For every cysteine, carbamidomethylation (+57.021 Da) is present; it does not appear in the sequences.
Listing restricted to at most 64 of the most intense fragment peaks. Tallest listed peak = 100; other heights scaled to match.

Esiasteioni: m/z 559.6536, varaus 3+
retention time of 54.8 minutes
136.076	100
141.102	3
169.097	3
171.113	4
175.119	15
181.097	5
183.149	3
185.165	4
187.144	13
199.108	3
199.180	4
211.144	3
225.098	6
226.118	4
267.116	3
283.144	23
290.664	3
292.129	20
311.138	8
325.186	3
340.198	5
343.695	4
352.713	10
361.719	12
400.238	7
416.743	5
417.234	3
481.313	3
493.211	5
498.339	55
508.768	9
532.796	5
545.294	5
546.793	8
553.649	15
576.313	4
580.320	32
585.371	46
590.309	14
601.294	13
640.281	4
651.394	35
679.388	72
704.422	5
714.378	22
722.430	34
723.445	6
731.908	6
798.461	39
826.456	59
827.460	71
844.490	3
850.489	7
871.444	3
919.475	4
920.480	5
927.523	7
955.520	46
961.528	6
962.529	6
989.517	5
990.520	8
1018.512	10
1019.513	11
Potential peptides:
1. TLDRDLLQHSPLLR [99%]
Calculated monoisotopic mass: 1675.9370 Da; Precursor error: +1.2 ppm; Explained intensity: 44%; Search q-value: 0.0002; Source protein: Leucine-rich repeat and transmembrane domain-containing protein 2 (Lrtm2, Q8BGX3); Organism: Mus musculus; Residues the ladder does not order: T1-L2, D3-D5, P11-L13
Peak labels:
y1	175.119
int(PL-28)	183.149
a2	187.144
int(PL)	211.144
int(HS)	225.098
y6-18(2+)	352.713
y6(2+)	361.719
y7-18(2+)	416.743
y7-17(2+)	417.234
y4-17	481.313
y4	498.339
b9(2+)	546.793
parent-18(3+)	553.649
y5	585.371
b10(2+)	590.309
b5	601.294
y6-18	704.422
b6	714.378
y6	722.430
y12(2+)	731.908
b7	827.460
y7	850.489
a8	927.523
b8	955.520

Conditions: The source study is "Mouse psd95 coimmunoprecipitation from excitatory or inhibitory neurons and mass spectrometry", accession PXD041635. Organism of origin: Mus musculus. Sample details: genotype: PSD95-GFP knock-in, Cre in CaMKII excitatory neurons; neuron type: excitatory; extract: GFP nanobody pull-down of PSD95 complexes. The peptides come from proteins digested with trypsin. The instrument was LTQ, and the fragmentation method was HCD.